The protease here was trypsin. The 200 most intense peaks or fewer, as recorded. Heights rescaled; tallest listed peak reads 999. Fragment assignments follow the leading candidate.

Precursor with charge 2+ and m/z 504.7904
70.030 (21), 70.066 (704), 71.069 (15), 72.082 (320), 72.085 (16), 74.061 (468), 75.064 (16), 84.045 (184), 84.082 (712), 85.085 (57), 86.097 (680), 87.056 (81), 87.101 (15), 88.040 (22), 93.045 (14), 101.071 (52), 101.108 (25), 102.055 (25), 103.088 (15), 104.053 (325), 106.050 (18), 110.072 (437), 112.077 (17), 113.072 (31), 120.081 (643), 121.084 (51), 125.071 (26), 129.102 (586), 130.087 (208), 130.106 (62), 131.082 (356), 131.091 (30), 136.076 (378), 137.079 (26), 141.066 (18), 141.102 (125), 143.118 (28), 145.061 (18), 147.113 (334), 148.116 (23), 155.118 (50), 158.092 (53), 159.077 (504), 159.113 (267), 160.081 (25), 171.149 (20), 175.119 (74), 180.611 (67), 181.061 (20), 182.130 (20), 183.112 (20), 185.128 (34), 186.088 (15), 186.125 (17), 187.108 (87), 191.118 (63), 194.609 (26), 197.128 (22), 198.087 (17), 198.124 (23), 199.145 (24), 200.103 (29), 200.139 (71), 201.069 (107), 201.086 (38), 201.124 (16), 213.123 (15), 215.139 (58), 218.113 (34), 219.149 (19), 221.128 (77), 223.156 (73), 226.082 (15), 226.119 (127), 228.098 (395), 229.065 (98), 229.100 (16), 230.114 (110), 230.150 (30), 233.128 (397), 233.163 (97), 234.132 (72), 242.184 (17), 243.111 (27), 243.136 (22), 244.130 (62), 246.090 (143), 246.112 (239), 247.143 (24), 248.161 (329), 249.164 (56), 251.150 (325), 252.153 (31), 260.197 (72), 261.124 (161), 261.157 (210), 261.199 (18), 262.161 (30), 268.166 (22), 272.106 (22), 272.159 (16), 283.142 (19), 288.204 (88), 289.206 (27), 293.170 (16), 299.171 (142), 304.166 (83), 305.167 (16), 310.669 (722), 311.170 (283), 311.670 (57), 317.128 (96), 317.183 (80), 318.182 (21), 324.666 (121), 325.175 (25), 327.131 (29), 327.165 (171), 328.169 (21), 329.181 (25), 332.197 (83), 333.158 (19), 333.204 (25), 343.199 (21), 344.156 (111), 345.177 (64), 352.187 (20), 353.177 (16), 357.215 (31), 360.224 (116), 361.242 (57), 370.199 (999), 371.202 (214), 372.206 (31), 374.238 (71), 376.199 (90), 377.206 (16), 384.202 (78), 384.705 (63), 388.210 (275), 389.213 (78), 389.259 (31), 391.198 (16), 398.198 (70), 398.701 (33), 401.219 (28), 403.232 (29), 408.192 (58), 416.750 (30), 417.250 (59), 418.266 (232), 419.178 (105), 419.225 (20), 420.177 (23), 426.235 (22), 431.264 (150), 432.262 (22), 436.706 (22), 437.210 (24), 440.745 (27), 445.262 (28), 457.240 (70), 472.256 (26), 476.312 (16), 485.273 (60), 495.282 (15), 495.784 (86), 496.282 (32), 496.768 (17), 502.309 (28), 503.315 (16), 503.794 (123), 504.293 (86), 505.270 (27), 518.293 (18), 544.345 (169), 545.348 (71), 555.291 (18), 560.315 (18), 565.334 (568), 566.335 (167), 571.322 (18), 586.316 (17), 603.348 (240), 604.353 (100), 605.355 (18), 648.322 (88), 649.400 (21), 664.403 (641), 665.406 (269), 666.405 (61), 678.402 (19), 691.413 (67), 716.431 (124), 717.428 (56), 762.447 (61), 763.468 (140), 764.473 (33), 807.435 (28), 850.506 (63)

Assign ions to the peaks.
- immonium V, 72.08
- a1, 74.06
- a1 M+1, 75.06
- immonium K-NH3, 84.08
- immonium K-NH3 M+1, 85.09
- immonium L/I, 86.10
- immonium L/I M+1, 87.10
- immonium K, 101.11
- immonium F, 120.08
- immonium F M+1, 121.08
- y1-H2O, 129.10
- y1-NH3, 130.09
- y1-H2O M+1, 130.11
- a2, 131.08
- y1-NH3 M+1, 131.09
- b2-H2O, 141.07
- y1, 147.11
- y1 M+1, 148.12
- b2, 159.08
- b2 M+1, 160.08
- a3, 218.11
- internal GSV-H2O, 226.12
- b3-H2O, 228.10
- b3-H2O M+1, 229.10
- y2-H2O, 230.15
- internal GSV, 244.13
- y2, 248.16
- y2 M+1, 249.16
- internal GIT, 272.16
- internal VFG, 304.17
- internal VFG M+1, 305.17
- a4, 317.18
- internal FGI, 318.18
- b4-H2O, 327.17
- b4-H2O M+1, 328.17
- internal GSVV, 343.20
- b4, 345.18
- y3, 361.24
- internal VVFG, 403.23
- y8-H2O++, 416.75
- internal VFGI, 417.25
- y4, 418.27
- b5-H2O, 426.24
- y9-H2O++, 445.26
- prec-H2O++, 495.78
- prec-H2O++ M+1, 496.28
- y5, 565.33
- y5 M+1, 566.34
- y6, 664.40
- y6 M+1, 665.41
- y6 M+2, 666.41
- y7, 763.47
- y7 M+1, 764.47
- y8, 850.51

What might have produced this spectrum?
TGSVVFGITK
Confidence: confident
Probably co-isolated: MNAFLAVNK (2+, m/z 504.27): b2 246.09, y2 261.16, b3 317.13, y3 360.22, y4 431.26, y5 544.35, b6 648.32, y6 691.41, y7 762.45